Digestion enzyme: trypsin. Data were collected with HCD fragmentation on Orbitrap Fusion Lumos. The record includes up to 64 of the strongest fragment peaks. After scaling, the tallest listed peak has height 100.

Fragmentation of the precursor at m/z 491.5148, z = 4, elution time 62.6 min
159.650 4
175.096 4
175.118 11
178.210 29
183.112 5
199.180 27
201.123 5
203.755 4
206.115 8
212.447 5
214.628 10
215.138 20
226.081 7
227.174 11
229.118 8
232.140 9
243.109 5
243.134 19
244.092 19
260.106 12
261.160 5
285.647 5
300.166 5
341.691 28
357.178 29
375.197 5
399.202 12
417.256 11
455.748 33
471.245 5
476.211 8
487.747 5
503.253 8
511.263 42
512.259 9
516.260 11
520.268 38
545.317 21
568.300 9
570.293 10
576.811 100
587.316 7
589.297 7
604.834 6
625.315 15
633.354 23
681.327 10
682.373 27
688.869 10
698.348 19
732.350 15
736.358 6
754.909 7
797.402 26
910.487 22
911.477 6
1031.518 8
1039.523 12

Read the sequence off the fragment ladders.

The precursor is at m/z 491.5148, its charge is 4+, and its neutral mass is 1962.030 Da.

Reading the y ions from the C-terminus, with water plus a proton (19.018) as the start:
y1 175.118: +156.100 = R
y ion 417.256: +242.138 = maybe E + L/I, or K + N; order not shown
y ion 545.317: +128.061 = Q
y ion 682.373: +137.056 = H
y ion 797.402: +115.029 = D
y ion 910.487: +113.085 = L/I
y ion 1039.523: +129.036 = E
From the end of the y ladder to the whole peptide (MH+): 923.51 = a gap (residues unknown)

b ladder from the N-terminus, baseline proton = 1.007:
b2 229.118: +228.111 = maybe D + L/I, or E + V, or M + P; order not shown
b3 357.178: +128.060 = Q
b5 570.293: +213.115 = maybe G + R, or N + V; order not shown
b6 698.348: +128.055 = Q

b 698.348 plus y 1039.523 differs from the neutral mass plus two protons by 226.17 = maybe L/I + L/I

That gives <gap 228.111>Q<gap 213.115>Q<gap 226.17>ELDHQ<gap 242.138>R; these steps do not settle the rest. Read L as L or I.

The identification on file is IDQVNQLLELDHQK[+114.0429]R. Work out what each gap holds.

228.111: ID, 228.111 by calculation
213.115: VN, 213.111 by calculation
226.17: LL, 226.168 by calculation
242.138: K[+114.0429], 242.138 by calculation
The peptide's calculated mass is 1962.028 Da.

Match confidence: 99%
Marked peaks:
m/z 175.118: y1
m/z 417.256: y2
m/z 545.317: y3
m/z 682.373: y4
m/z 341.691: y4^2
m/z 797.402: y5
m/z 399.202: y5^2
m/z 910.487: y6
m/z 455.748: y6^2
m/z 1039.523: y7
m/z 520.268: y7^2
m/z 576.811: y8^2
m/z 633.354: y9^2
m/z 229.118: b2
m/z 357.178: b3
m/z 570.293: b5
m/z 698.348: b6
m/z 511.263: y7-H2O^2
m/z 568.300: y8-NH3^2
m/z 688.869: y10-NH3^2
m/z 681.327: b6-NH3
m/z 201.123: a2
m/z 199.180: internal-LL-CO
m/z 215.138: internal-LE-CO
m/z 227.174: internal-LL
m/z 243.109: internal-NQ
m/z 243.134: internal-LE
m/z 244.092: internal-DQ
m/z 471.245: internal-LELD